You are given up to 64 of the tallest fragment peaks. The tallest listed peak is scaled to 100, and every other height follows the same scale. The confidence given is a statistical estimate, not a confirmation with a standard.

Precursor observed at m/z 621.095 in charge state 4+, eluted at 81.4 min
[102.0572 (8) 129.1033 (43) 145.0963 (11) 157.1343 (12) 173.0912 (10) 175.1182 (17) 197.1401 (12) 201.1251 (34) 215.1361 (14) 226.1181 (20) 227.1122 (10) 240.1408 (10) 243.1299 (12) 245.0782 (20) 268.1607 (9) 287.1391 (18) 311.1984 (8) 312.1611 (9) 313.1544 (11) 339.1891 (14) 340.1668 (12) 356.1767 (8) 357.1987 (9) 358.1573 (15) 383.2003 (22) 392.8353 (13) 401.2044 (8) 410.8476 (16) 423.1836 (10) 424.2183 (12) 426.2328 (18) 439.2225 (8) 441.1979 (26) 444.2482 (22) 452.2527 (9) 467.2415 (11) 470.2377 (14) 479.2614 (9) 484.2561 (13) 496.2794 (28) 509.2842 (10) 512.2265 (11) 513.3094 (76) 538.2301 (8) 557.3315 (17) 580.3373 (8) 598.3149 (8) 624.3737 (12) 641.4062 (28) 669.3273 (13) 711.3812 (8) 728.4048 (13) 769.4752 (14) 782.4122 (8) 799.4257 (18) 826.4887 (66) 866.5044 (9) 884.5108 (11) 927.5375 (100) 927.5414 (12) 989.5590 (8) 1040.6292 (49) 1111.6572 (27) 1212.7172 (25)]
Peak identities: 145.10 [int. TA-28] | 173.09 [int. TA] | 175.12 [y1] | 226.12 [int. PQ] | 245.08 [int. ED] | 313.15 [b3-18] | 401.20 [int. DLTA] | 426.23 [b4-18] | 444.25 [b4] | 496.28 [y4-17] | 513.31 [y4] | 557.33 [b5] | 624.37 [y5-17] | 641.41 [y5] | 711.38 [b7-17] | 728.40 [b7] | 769.48 [y6] | 782.41 [b8-17] | 799.43 [b8] | 826.49 [y7] | 927.54 [y8] | 1040.63 [y9] | 1111.66 [y10] | 1212.72 [y11]
Plausible peptides:
1. DSKLINGAIEDLTAITGQKPQLR - 99%
Modified residues: none
Formula: C107H185N31O36
Theoretical neutral mass: 2480.3599 Da
Bonds covered: 13 of 22
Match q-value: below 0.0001
Taxon: Corynebacterium glutamicum
Neutral mass: 2480.351 Da

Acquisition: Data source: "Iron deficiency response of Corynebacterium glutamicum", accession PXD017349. Sample origin: Corynebacterium glutamicum ATCC 13032. The study examines how the soil bacterium Corynebacterium glutamicum adjusts its proteome to iron limitation during growth in glucose minimal medium. Wild-type cells were grown with regular (36 µM) or low (1 µM) iron in biological triplicates, with technical replicates, and harvested in late exponential phase. They were analysed by shotgun nanoLC-MS/MS and SWATH-MS quantification. Sample conditions: strain: ATCC 13032; genotype: wild type; material: cells; medium: glucose minimal medium; time: late exponential phase; treatment: regular iron; dose: 36 µM iron. Protease used: trypsin. Data were collected on TripleTOF 6600.